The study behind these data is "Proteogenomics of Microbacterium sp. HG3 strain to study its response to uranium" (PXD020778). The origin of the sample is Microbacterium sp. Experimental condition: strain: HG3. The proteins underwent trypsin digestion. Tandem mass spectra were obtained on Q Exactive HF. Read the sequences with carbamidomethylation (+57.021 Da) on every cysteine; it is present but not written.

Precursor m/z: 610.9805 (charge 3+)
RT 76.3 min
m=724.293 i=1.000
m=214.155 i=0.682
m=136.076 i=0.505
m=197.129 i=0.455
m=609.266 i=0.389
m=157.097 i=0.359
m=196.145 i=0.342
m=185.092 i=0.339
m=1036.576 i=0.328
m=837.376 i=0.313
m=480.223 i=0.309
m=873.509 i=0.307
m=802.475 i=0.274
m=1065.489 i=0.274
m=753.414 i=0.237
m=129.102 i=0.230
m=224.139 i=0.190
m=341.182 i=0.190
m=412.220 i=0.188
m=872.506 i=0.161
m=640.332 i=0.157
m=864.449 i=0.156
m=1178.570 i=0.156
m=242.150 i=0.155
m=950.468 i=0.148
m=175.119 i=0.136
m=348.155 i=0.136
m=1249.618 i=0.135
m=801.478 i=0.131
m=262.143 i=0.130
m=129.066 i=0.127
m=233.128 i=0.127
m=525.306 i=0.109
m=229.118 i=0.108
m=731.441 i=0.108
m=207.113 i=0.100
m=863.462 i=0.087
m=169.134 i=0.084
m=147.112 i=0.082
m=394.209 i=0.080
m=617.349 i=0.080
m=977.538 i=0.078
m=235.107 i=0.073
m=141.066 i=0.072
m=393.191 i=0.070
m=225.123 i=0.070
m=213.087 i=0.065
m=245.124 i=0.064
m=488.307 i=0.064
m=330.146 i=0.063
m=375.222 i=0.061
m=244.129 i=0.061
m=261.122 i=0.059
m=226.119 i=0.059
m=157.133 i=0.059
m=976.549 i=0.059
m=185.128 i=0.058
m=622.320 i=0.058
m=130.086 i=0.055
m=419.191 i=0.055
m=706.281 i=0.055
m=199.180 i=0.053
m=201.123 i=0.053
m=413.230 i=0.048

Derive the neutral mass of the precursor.
Evaluating 3 × (m/z − 1.00728) gives 1829.920 Da.

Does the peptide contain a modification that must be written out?
No, nothing to report.

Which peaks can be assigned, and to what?
724.293 -> y6, 214.155 -> a2, 609.266 -> y5, 837.376 -> y7, 480.223 -> y4, 1065.489 -> y9, 224.139 -> b2-H2O, 341.182 -> PDK internal, 412.220 -> PDKA internal, 640.332 -> PDKAID internal, 864.449 -> b8-NH3, 1178.570 -> y10, 242.150 -> b2, 950.468 -> y8, 175.119 -> y1, 1249.618 -> y11, 525.306 -> PDKAI internal, 229.118 -> ID internal, 863.462 -> b8-H2O, 977.538 -> b9-NH3, 393.191 -> y3, 225.123 -> b2-NH3, 213.087 -> PD internal, 245.124 -> y2-NH3, 244.129 -> DK internal, 157.133 -> AI-CO internal, 976.549 -> b9-H2O, 185.128 -> AI internal, 419.191 -> y7^2, 706.281 -> y6-H2O, 201.123 -> ID-CO internal

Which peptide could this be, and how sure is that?
QLPDKAIDLIDESMSR (near certain, 99%)
Looks chimeric with: SPYAALELLDK (2+, m/z 610.33): 147.112 -> y1, 185.092 -> b2, 348.155 -> b3, 375.222 -> y3, 488.307 -> y4, 617.349 -> y5, 872.506 -> y8